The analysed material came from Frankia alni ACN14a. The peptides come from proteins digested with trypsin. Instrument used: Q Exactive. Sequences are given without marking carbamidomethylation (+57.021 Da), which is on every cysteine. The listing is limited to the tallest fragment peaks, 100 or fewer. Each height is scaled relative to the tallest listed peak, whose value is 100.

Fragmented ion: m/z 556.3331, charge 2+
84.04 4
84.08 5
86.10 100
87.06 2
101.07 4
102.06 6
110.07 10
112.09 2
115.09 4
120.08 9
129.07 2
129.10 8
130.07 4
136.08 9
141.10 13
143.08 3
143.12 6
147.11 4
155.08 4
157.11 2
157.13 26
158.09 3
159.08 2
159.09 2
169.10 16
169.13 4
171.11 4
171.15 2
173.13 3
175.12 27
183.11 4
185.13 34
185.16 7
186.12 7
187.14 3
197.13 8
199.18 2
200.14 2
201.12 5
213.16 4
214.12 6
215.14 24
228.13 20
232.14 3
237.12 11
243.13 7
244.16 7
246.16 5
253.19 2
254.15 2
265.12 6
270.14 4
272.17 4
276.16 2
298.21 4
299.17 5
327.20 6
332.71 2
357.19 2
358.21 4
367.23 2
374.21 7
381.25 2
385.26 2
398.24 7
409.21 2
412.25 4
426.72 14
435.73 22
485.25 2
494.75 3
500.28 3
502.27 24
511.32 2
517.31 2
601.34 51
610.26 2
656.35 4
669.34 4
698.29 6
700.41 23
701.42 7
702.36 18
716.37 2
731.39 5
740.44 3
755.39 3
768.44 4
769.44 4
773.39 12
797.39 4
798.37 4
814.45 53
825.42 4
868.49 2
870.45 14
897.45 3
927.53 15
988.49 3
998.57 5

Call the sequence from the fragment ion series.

The neutral mass of the precursor (m/z 556.3331, 2+) is 1110.652 Da.

Beginning at water plus a proton (19.018), read the y ions from the C-terminus:
y1 175.12: +156.10 = R
y2 246.16: +71.04 = A
y3 374.21: +128.05 = Q
y4 502.27: +128.06 = Q
y5 601.34: +99.07 = V
y6 700.41: +99.07 = V
y7 814.45: +114.04 = N
y8 927.53: +113.08 = L/I
y9 998.57: +71.04 = A
Subtracting the last y ion from MH+: 113.09 = L/I

b ions read from the N-terminal end; the starting point is a proton (1.007):
b2 185.13: +184.12 = a gap that may be A + L/I (this step gives no order)
b3 298.21: +113.08 = L/I
b4 412.25: +114.04 = N
b5 511.32: +99.07 = V

For the matched peptide, LAINVVQQAR, the calculated mass is 1110.651 Da. The mass differences alone cannot distinguish L from I.

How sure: high, 99%
Explained peaks: {"86.10": "immonium L/I", "814.45": "y7", "601.34": "y5", "185.13": "b2", "175.12": "y1", "157.13": "a2", "502.27": "y4", "700.41": "y6", "228.13": "int IN", "927.53": "y8", "398.24": "int AINV", "374.21": "y3", "186.12": "int NV-CO", "327.20": "int INV", "214.12": "int NV", "998.57": "y9", "246.16": "y2", "299.17": "int AIN", "298.21": "b3", "101.07": "immonium Q", "84.04": "immonium Q-NH3", "412.25": "b4", "158.09": "y1-NH3", "511.32": "b5", "357.19": "y3-NH3", "485.25": "y4-NH3", "157.11": "y1-H2O", "112.09": "immonium R-NH3", "87.06": "immonium N", "200.14": "int IN-CO"}